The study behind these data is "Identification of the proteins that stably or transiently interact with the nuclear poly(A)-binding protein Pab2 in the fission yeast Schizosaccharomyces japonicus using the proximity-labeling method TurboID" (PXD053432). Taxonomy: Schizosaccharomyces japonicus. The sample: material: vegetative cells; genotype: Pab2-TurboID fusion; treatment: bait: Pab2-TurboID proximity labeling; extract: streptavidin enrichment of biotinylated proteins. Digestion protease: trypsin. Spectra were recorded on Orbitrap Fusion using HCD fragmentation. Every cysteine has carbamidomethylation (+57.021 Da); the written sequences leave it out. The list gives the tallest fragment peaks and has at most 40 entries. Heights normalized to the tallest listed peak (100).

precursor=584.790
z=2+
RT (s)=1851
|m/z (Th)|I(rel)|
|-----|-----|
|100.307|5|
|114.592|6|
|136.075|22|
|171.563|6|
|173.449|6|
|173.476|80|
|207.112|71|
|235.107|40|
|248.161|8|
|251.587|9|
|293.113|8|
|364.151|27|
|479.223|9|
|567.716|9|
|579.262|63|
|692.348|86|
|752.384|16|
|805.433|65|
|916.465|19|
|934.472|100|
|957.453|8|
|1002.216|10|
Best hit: AYEILSDETK
Reliability: firm, 99%
Other candidates: none close
Mods: none | Molecular formula: C51H81N11O20 | Cleavages seen: 5 of 9 | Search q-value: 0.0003 | From protein: Zuotin (zuo1, B6K3B0) | Taxon: Schizosaccharomyces japonicus | Residues the ladder does not order: A1-Y2, S6-E8, T9-K10
Peak annotations:
  248.161 y2
  579.262 y5
  692.348 y6
  805.433 y7
  934.472 y8
  235.107 b2
  364.151 b3
  916.465 y8-H2O
  207.112 a2
  293.113 YE internal
  136.075 Y immonium